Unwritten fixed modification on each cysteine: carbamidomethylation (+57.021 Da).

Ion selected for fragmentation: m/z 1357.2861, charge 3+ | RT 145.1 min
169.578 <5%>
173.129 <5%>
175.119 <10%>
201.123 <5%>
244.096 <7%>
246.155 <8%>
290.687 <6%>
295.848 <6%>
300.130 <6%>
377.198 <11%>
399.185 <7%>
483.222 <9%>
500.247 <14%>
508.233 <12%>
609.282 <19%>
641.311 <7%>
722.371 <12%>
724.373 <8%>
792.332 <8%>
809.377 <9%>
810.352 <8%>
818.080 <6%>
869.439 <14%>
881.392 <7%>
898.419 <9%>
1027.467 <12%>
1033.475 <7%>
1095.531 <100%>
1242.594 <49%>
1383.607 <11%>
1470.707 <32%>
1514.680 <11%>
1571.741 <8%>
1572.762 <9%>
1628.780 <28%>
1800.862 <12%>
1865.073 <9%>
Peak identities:
* 173.13 = a2
* 175.12 = y1
* 201.12 = b2
* 246.16 = y2
* 300.13 = internal GQN
* 377.20 = y3
* 399.19 = internal PTEA
* 483.22 = b5-17
* 500.25 = b5
* 508.23 = y4
* 609.28 = y5
* 641.31 = internal PTEAEL
* 722.37 = y6
* 809.38 = b8-18
* 810.35 = b8-17
* 869.44 = y7
* 881.39 = b9-17
* 898.42 = b9
* 1027.47 = b10
* 1095.53 = y9
* 1242.59 = y10
* 1470.71 = y12
* 1514.68 = b14
* 1571.74 = y13
* 1628.78 = y14
Assignment: SLGQNPTEAELQDMINEVDADGNGTIDFPEFLTMMAR
Reliability: 0.90
Matched intensity: 81% | Bonds covered: 17 of 36 | Source protein: Calmodulin-1 (CALM1, P0DP23) | Residues: 39-75 | Species: Homo sapiens | Residues whose order the peaks leave open: S1-L2, G3-N5, P6-A9, L11-M14, I15-N23, I26-D27, P29-E30

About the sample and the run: The sample was obtained from Homo sapiens. Sample details: material: retinal pigment epithelium, organelle-enriched fraction; clinical group: early AMD (Minnesota Grading System stage 2). Protease for the digest: trypsin. Data were collected on Orbitrap Fusion Lumos.